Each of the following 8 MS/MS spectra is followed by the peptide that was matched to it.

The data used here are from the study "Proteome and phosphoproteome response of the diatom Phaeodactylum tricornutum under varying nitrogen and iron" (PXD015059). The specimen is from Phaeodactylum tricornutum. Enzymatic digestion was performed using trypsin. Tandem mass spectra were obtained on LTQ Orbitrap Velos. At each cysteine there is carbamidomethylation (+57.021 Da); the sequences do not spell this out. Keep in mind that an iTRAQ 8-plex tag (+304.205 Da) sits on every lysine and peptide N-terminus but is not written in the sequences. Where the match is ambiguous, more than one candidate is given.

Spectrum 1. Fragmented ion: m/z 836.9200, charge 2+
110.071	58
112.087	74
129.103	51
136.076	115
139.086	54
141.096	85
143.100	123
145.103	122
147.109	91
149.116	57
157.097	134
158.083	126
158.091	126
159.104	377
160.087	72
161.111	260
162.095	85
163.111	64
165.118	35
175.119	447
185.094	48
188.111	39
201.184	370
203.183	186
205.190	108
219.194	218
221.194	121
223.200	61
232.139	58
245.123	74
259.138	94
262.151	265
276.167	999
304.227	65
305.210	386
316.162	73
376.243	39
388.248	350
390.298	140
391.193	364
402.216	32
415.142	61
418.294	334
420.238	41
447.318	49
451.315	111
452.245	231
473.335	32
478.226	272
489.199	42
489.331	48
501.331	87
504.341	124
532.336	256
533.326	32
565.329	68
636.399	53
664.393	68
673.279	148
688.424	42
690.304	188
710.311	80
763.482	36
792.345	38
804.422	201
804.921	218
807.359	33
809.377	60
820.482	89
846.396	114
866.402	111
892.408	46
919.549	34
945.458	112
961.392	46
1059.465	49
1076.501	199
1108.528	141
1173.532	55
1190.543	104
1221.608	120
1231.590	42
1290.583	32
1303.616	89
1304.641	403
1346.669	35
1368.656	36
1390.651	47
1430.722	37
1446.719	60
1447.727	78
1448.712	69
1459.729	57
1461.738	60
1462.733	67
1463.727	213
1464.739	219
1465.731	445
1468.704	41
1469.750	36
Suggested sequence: M[Oxidation]IYVGVPDSDTR - highly likely, 90%
Elemental formula: C65[13C]7H117N18[15N]O24S
Calculated monoisotopic mass: 1671.8445 Da
Ion assignments: y2 (276.167), y1 (175.119), whole tag (305.210), y3 (391.193), y4 (478.226), b1 (452.245), y6 (690.304), y6-NH3 (673.279), y10 (1108.528), y1-NH3 (158.091), y11 (1221.608), imm Y (136.076), y8 (846.396), y9 (945.458), y2-NH3 (259.138), b5-CH4SO (820.482), b2-CH4SO (501.331), imm R-NH3 (112.087), b2 (565.329), b3-CH4SO (664.393), int(PDSD) (415.142), b6-CH4SO (919.549)

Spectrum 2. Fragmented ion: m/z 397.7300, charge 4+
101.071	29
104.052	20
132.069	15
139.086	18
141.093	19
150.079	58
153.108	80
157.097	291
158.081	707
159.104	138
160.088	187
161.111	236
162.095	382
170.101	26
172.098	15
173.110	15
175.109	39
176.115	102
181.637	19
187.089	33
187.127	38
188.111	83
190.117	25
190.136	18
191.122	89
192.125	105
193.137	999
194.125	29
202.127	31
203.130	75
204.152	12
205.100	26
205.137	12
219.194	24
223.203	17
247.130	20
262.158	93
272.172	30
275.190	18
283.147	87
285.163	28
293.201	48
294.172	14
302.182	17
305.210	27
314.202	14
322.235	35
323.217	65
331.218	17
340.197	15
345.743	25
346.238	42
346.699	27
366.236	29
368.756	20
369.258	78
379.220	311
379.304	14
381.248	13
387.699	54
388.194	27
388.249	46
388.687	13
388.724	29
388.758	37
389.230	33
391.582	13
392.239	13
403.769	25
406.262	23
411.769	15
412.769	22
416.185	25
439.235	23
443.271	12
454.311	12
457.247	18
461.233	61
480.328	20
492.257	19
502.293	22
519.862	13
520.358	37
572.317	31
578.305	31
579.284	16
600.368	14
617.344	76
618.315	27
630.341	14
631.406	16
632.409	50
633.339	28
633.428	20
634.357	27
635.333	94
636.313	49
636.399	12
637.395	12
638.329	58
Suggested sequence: KSQGSGM[Oxidation]LR - highly likely, 90%
Elemental formula: C52[13C]14H118N20[15N]2O20S
Calculated monoisotopic mass: 1586.9024 Da
Ion assignments: b1^2 (369.258), y6 (636.313), imm Q (101.071), whole tag (305.210), y6-H2O (618.315), b2-H2O^2 (403.769), b2^2 (412.769), imm M (104.052), y4 (492.257), y5 (579.284)

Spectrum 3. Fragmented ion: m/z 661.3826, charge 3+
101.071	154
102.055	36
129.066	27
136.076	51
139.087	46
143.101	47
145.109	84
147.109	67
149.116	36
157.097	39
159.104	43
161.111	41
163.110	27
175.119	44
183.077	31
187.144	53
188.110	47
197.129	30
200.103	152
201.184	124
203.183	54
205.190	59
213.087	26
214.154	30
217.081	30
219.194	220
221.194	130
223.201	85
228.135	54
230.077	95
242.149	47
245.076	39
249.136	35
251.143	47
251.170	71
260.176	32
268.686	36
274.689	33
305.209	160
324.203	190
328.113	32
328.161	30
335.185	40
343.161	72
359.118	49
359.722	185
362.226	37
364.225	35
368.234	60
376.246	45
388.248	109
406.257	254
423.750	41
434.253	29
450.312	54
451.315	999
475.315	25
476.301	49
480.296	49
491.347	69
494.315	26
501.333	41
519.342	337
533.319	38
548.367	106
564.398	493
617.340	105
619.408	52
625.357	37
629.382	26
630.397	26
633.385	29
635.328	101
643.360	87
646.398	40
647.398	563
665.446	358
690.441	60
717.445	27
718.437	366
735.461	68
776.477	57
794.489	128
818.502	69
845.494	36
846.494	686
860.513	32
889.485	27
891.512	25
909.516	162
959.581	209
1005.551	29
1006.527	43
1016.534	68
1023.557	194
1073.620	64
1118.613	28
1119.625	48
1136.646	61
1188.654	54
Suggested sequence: TLQAQLNDETLK - almost certain, 99%
Elemental formula: C72[13C]14H148N22[15N]2O28
Calculated monoisotopic mass: 1981.1305 Da
Ion assignments: y1 (451.315), b5 (846.494), b3 (647.398), y2 (564.398), b4 (718.437), y3 (665.446), b2 (519.342), b1 (406.257), b6 (959.581), y6 (1023.557), y5 (909.516), whole tag (305.209), imm Q (101.071), int(QA) (200.103), y4 (794.489), int(ND) (230.077), int(LND) (343.161), a5 (818.502), a2 (491.347), b7 (1073.620), y7 (1136.646), a4 (690.441), y4-H2O (776.477), b8 (1188.654), int(LN) (228.135), a3 (619.408), int(NDE) (359.118), y7-NH3 (1119.625), int(LQ) (242.149), y6-NH3 (1006.527), b2-H2O (501.333), int(DE) (245.076), imm E (102.055), int(DE-CO) (217.081), int(QAQ) (328.161), int(LQ-CO) (214.154), y6-H2O (1005.551), y5-H2O (891.512)

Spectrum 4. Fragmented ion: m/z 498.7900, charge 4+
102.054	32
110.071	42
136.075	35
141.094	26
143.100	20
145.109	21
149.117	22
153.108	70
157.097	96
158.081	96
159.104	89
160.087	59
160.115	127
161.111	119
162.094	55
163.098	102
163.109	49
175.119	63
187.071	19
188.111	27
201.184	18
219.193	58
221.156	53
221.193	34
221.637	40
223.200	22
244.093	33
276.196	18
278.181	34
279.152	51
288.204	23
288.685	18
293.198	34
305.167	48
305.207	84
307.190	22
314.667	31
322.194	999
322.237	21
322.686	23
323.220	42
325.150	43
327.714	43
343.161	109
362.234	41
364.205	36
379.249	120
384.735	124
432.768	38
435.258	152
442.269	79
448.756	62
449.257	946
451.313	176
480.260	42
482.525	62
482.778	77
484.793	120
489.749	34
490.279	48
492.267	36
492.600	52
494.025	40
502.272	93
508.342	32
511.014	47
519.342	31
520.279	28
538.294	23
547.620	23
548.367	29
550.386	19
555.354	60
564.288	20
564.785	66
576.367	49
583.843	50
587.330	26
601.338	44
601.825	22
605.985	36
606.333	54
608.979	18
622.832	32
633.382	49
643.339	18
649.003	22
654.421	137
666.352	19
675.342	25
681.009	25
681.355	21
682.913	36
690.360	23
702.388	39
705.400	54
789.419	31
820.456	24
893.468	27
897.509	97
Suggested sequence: DHAVVVAEYRPK - highly likely, 85% / other - less likely, 15%
Elemental formula: C76[13C]14H146N24[15N]2O24
Calculated monoisotopic mass: 1991.1414 Da
Ion assignments: y1 (451.313), b2^2 (279.152), y7^2 (583.843), y8^2 (633.382), y5-NH3^2 (490.279), imm H (110.071), b4^2 (364.205), y9^2 (682.913), imm Y (136.075), imm E (102.054), b3^2 (314.667), y2 (548.367)

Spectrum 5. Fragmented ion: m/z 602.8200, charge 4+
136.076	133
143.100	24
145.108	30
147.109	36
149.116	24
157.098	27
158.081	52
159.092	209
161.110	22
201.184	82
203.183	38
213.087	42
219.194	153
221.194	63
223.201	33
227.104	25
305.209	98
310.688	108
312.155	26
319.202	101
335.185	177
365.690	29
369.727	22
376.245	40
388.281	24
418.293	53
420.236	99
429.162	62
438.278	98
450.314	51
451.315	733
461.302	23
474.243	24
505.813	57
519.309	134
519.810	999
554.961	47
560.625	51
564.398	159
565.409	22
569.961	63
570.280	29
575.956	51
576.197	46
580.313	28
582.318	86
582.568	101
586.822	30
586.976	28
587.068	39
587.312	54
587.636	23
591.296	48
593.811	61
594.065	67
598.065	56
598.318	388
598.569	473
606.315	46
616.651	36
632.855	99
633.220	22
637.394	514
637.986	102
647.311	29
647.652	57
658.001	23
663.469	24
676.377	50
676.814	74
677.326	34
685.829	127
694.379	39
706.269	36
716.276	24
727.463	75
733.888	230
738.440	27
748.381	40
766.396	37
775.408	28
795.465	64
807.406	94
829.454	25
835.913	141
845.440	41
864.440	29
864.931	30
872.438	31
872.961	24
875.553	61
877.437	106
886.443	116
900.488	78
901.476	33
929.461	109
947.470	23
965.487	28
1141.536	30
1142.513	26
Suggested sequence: DWKPESDM[Oxidation]GTWK - almost certain, 99%
Elemental formula: C87[13C]21H166N25[15N]3O31S
Calculated monoisotopic mass: 2407.2610 Da
Ion assignments: b3^2 (519.810), y1 (451.315), y2 (637.394), p-NH3^4 (598.569), p-H2O^4 (598.318), b7^2 (733.888), imm W (159.092), b9^2 (835.913), y9^2 (685.829), b10^2 (886.443), y2-NH3^2 (310.688), b10-H2O^2 (877.437), y2^2 (319.202), b5^2 (632.855), b1 (420.236), whole tag (305.209), b8^2 (807.406), y9-H2O^2 (676.814), y4 (795.465), int(PESD) (429.162), b6^2 (676.377), int(PESDM[Oxidation]) (576.197), b2 (606.315), p-CH4SO^4+i (587.068), p-CH4SO^4 (586.822), y3 (738.440), int(PESDM[Oxidation]G) (633.220), y3^2 (369.727)

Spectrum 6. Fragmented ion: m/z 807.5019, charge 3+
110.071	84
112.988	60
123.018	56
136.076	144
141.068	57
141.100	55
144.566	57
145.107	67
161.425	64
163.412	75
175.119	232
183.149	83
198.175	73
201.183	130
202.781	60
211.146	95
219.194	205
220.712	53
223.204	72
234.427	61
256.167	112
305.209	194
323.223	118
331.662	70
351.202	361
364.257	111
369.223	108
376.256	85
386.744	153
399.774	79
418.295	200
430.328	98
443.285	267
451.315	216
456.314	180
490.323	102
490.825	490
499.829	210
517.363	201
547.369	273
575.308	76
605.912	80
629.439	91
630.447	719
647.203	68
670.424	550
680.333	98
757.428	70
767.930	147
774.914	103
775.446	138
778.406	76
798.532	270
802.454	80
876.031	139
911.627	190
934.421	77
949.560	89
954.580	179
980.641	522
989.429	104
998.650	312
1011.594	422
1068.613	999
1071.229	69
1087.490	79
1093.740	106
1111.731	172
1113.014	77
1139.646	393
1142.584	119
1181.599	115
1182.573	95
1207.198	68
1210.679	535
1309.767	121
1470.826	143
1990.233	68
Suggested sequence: LVLPALSLVAAGGGNLPSLVVR - almost certain, 99%
Elemental formula: C104[13C]7H194N29[15N]O29
Calculated monoisotopic mass: 2419.4833 Da
Ion assignments: y11 (1068.613), b3 (630.447), y6 (670.424), y13 (1210.679), b7-H2O (980.641), y10 (1011.594), y12 (1139.646), b7 (998.650), b5 (798.532), y1 (175.119), b2 (517.363), b1 (418.295), whole tag (305.209), b6 (911.627), y9 (954.580), b8 (1111.731), y14 (1309.767), b8-H2O (1093.740)

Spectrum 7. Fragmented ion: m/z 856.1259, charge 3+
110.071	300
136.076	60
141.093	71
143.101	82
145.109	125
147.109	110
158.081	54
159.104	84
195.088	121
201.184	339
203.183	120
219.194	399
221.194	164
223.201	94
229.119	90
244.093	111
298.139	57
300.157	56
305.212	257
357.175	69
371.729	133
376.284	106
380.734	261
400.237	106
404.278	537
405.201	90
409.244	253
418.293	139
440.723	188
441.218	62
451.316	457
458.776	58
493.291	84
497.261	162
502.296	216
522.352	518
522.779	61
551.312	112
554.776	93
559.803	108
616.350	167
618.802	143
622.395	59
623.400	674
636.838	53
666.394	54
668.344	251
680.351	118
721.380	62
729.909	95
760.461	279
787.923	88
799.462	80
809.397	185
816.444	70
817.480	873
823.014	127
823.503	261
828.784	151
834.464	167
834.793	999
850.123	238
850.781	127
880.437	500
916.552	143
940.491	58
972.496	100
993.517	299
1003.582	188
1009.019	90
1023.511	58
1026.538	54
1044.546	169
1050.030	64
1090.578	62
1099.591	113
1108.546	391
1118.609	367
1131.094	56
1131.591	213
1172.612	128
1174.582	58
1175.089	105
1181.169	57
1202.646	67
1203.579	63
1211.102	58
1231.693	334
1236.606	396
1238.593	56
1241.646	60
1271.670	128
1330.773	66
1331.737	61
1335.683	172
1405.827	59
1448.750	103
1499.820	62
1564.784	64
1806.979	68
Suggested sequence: VM[Oxidation]EEALDQVLDSVGHTAK - almost certain, 99%
Elemental formula: C96[13C]14H184N28[15N]2O37S
Calculated monoisotopic mass: 2565.3570 Da
Ion assignments: p-CH4SO^3 (834.793), y5 (817.480), y3 (623.400), b1 (404.278), y2 (522.352), b5 (880.437), y1 (451.316), b8 (1236.606), b7 (1108.546), y8 (1118.609), y9 (1231.693), imm H (110.071), b6 (993.517), y4 (760.461), y4^2 (380.734), whole tag (305.212), y5^2 (409.244), p-H2O^3 (850.123), y7^2 (502.296), y7 (1003.582), b4 (809.397), b9 (1335.683), b7-CH4SO (1044.546), y9^2 (616.350), y6 (916.552), y4-H2O^2 (371.729), b9-CH4SO (1271.670), b8-CH4SO (1172.612), int(GH) (195.088), b3 (680.351), b2 (551.312), int(DQ) (244.093), y8^2 (559.803), y5-H2O^2 (400.237), a1 (376.284), b10 (1448.750), b15^2 (972.496), y11^2 (729.909), int(LD) (229.119), y7-H2O^2 (493.291), y5-H2O (799.462), int(LDQ) (357.175), y10 (1330.773), b17-NH3^2 (1050.030), y6^2 (458.776), int(ALD) (300.157)

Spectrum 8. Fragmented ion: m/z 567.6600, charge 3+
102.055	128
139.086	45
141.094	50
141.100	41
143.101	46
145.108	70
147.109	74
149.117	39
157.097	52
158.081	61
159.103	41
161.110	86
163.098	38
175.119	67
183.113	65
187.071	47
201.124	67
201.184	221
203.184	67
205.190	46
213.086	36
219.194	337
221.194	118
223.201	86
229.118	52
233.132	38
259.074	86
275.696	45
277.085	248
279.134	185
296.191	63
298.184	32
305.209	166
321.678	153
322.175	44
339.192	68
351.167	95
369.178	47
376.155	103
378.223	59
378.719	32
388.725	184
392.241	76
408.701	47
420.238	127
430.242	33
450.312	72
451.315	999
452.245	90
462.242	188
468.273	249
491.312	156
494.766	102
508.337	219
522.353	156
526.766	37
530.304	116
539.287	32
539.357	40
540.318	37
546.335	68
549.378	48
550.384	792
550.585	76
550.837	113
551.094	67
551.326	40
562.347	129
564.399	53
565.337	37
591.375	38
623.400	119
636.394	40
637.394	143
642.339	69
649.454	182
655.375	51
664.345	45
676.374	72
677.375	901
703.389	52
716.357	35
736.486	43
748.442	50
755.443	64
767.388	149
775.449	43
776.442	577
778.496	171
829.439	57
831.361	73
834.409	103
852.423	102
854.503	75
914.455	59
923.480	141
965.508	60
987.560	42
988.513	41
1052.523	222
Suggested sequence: SVADVM[Oxidation]EVVK - almost certain, 99%
Elemental formula: C60[13C]14H129N17[15N]2O23S
Calculated monoisotopic mass: 1699.9640 Da
Ion assignments: y1 (451.315), b4 (677.375), y2 (550.384), b5 (776.442), b7 (1052.523), y3 (649.454), y4 (778.496), whole tag (305.209), b2 (491.312), b6 (923.480), b3 (562.347), imm E (102.055), int(VM[Oxidation]E) (376.155), b1 (392.241), y9^2 (655.375), y2^2 (275.696)